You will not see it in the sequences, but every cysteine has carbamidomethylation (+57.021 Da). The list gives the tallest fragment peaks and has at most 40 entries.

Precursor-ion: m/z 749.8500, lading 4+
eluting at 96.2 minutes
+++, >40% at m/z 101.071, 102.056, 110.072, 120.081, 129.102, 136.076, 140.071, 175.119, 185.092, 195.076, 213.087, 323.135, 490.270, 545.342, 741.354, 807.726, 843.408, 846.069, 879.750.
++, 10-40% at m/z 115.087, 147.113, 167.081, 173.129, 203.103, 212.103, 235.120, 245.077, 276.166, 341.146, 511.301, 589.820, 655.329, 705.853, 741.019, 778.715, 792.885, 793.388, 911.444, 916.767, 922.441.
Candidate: ETQTDSISRYETSSTSAGDRYDSLLGR via the M+1 peak
Certainty: moderate, 80%
Other candidates: ETQ[+0.9840]TDSISRYETSSTSAGDRYDSLLGR (very weak, 10%)
Protein match: Protein phosphatase 1 regulatory subunit 12A (PPP1R12A, O14974)
Protein positions: 881-907
Interpreted peaks for the first candidate: 101.071 immonium Q | 175.119 y1 | 807.726 y22+++ | 879.750 y24+++ | 136.076 immonium Y | 545.342 y5 | 846.069 y23+++ | 741.354 y20+++ iso1 | 213.087 b2-H2O | 843.408 y16++ | 490.270 y8++ | 102.056 a1 | 922.441 y25+++ | 741.019 y20+++ | 793.388 y15++ iso1 | 792.885 y15++ | 655.329 y12++ | 705.853 y13++ | 341.146 b3-H2O | 203.103 a2 | 778.715 y21+++

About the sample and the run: Sample: Homo sapiens. Conditions of this sample: material: peripheral blood mononuclear cells; treatment: inflammatory stimulation; extract: nuclear proteins; method: Q Exactive LC-MS/MS. Enzyme used for proteolysis: trypsin. Spectra were acquired by HCD fragmentation.